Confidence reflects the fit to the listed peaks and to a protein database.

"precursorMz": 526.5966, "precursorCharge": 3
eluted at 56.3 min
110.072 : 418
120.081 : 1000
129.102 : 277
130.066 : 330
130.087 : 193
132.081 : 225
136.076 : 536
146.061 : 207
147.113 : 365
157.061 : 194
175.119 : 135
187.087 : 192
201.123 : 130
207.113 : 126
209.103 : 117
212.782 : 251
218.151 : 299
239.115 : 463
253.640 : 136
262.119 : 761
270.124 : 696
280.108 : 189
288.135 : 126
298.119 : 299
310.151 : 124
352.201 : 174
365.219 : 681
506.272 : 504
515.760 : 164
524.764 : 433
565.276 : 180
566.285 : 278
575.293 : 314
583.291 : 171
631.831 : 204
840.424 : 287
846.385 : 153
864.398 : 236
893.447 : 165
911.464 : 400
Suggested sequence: EWITHASGIW[Dioxidation]FAK, strong, 90%
Mods: dioxidation on W10; Theoretical neutral mass: 1576.7674 Da; Precursor mass error: +0.3 ppm; Intensity explained: 62%; Protein match: Carboxypeptidase A1 (cpa1, Q4VBJ2); Position in protein: 181-193; Precursor neutral mass: 1576.768 Da; Order taken from the database: E1-W2, S7-I9
Fragment annotation: Imm-H at 110.072, Imm-F at 120.081, y1-H2O at 129.102, y1-NH3 at 130.087, y1 at 147.113, y2-NH3 at 201.123, internal HA at 209.103, y2 at 218.151, internal TH at 239.115, a2 at 288.135, b2-H2O at 298.119, internal THA at 310.151, internal ITH at 352.201, y3 at 365.219, y9-H2O^2 at 515.760, y9^2 at 524.764, y4-H2O at 565.276, y10-H2O^2 at 566.285, y10^2 at 575.293, y4 at 583.291, y11^2 at 631.831, y7 at 840.424, b8-H2O at 864.398, y8-H2O at 893.447, y8 at 911.464

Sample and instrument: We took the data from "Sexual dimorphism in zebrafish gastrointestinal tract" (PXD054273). In terms of species, the sample is from Danio rerio. The protease used was trypsin. Tandem mass spectra were obtained on Q Exactive HF by means of HCD fragmentation.